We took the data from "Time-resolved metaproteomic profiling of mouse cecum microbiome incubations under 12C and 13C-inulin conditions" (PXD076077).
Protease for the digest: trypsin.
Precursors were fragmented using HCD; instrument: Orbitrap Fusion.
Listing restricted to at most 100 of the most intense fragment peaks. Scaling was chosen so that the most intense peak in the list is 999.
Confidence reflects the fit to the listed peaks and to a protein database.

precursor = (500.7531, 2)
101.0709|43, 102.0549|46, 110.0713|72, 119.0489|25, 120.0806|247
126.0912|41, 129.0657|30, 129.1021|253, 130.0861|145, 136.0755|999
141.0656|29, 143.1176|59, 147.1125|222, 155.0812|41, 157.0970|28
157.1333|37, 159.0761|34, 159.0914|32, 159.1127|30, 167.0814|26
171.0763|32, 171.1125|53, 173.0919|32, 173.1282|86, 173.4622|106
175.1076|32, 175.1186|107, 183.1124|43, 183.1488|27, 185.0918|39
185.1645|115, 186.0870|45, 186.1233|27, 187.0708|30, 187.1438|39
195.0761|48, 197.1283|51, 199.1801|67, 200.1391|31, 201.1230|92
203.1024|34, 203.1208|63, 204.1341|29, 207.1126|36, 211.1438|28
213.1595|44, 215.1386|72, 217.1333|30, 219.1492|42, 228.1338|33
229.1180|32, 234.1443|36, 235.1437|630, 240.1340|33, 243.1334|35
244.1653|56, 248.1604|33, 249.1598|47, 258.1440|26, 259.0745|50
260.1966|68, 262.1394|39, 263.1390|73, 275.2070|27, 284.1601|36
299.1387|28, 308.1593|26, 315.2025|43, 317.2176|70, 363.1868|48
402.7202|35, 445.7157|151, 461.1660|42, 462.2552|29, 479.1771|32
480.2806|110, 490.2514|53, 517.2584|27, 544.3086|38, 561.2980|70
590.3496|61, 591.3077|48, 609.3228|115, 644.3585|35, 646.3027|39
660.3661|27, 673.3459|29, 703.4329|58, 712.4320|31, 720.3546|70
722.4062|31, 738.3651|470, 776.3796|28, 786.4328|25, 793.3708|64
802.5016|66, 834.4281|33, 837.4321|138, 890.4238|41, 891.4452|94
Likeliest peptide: YVEEYGIK (confidence 99%)
Modifications: none
Share of listed intensity explained: 50%
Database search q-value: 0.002
Measured neutral mass: 999.492 Da
Order not shown by the fragments: none
Ion assignments: 102.0549: E immonium | 129.1021: y1-H2O | 130.0861: y1-NH3 | 136.0755: Y immonium | 143.1176: internal GI-CO | 147.1125: y1 | 171.1125: internal GI | 201.1230: internal VE-CO | 229.1180: internal VE | 235.1437: a2 | 260.1966: y2 | 263.1390: b2 | 317.2176: y3 | 479.1771: internal EEYG | 480.2806: y4 | 591.3077: y5-H2O | 609.3228: y5 | 720.3546: y6-H2O | 738.3651: y6 | 837.4321: y7